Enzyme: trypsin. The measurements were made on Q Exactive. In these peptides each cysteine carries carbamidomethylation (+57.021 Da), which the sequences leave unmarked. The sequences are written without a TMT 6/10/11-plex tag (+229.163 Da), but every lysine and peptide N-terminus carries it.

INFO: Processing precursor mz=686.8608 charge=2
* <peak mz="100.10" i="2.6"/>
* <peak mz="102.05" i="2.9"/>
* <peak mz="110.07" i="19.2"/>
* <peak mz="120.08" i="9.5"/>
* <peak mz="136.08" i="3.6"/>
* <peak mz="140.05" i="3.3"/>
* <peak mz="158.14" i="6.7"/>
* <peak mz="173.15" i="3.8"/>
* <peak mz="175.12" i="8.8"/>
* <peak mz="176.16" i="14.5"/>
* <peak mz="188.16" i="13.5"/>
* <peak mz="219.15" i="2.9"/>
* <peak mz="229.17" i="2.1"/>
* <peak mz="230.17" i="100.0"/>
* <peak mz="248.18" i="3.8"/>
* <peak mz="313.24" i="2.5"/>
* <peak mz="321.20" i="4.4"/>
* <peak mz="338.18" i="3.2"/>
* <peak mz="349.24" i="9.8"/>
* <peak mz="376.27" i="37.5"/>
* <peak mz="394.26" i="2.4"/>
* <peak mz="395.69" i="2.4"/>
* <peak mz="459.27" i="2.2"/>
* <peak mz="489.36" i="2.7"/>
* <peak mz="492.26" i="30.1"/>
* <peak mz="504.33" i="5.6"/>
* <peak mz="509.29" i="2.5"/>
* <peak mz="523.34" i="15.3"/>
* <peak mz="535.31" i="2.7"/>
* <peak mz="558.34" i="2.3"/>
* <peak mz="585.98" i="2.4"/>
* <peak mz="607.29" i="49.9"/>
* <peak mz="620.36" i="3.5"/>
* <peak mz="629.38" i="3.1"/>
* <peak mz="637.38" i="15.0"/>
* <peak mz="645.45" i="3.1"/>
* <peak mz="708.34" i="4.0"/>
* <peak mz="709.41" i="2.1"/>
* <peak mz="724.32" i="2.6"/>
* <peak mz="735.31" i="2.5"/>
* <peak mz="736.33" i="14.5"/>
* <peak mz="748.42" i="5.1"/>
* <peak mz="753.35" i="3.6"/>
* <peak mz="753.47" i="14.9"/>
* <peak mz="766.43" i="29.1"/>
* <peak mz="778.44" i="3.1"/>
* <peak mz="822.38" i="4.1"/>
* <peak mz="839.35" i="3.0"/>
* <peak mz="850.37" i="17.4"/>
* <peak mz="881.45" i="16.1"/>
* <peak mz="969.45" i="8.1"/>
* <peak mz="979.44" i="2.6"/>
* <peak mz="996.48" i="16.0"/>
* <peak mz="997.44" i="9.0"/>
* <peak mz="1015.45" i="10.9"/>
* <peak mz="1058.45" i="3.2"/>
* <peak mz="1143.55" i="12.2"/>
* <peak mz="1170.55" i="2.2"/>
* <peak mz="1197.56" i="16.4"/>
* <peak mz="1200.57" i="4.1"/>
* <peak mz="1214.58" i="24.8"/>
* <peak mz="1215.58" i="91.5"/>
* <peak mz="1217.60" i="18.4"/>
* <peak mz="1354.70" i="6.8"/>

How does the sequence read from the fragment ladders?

The precursor sits at m/z 686.8608 with charge 2+, so the neutral mass is 1371.707 Da.

Start at 19.018 (water plus a proton) and follow the y series from the C-terminus:
y1 376.27: +357.25 = K(+229.16)
y2 523.34: +147.07 = F
y3 637.38: +114.04 = N
y4 766.43: +129.05 = E
y5 881.45: +115.02 = D
y6 996.48: +115.03 = D
Final y -> MH+: 376.23 = F with the terminal +229.16

b fragments, read from the N-terminus, starting with one proton (1.007):
b2 492.26: +491.25 = a gap, perhaps D + F, or M + M, after taking off the terminal +229.16
b3 607.29: +115.03 = D
b4 736.33: +129.04 = E
b5 850.37: +114.04 = N
b6 997.44: +147.07 = F
Last b ion to whole peptide (MH+, less water): 357.26 = K(+229.16)

We match the spectrum to FDDENFK, calculated mass 1371.708 Da.

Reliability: confident, 99%
Ion assignments: 230.17: whole tag; 607.29: b3+; 376.27: y1+; 492.26: b2+; 766.43: y4+; 850.37: b5+; 881.45: y5+; 996.48: y6+; 523.34: y2+; 637.38: y3+; 736.33: b4+; 349.24: a1+; 120.08: immonium F; 997.44: b6+; 969.45: a6+; 748.42: y4-H2O+; 822.38: a5+; 708.34: a4+; 620.36: y3-NH3+; 102.05: immonium E; 979.44: b6-H2O+